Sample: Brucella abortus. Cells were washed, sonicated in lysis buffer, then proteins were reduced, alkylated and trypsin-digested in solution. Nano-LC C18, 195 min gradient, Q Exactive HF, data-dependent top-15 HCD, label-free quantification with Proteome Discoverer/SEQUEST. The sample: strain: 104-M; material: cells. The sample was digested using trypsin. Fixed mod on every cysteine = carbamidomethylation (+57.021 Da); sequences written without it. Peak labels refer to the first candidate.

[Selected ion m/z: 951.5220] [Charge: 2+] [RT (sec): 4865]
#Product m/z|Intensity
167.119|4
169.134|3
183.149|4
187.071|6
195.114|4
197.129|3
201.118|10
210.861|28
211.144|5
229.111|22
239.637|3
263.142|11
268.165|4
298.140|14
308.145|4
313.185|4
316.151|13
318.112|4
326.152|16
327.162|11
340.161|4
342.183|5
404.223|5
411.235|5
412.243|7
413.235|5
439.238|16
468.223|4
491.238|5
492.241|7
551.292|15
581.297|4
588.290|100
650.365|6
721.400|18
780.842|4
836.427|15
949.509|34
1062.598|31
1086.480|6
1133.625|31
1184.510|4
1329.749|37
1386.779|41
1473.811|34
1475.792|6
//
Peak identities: 169.134 = internal PV-CO, 187.071 = internal DA, 197.129 = internal PV, 268.165 = internal PVA, 298.140 = b3-H2O, 316.151 = b3, 404.223 = y4, 551.292 = y5, 650.365 = y6, 721.400 = y7, 836.427 = y8, 949.509 = y9, 1062.598 = y10, 1133.625 = y11, 1329.749 = y13, 1386.779 = y14, 1473.811 = y15
Sequences that fit:
* VESLSGPVALLDAVFATGR [near certain, 99%]
Matched intensity: 50%; Backbone bonds with an ion: 12 of 18; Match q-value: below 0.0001; Source protein: DNA gyrase subunit B (gyrB, Q57FP6); Precursor neutral mass: 1901.029 Da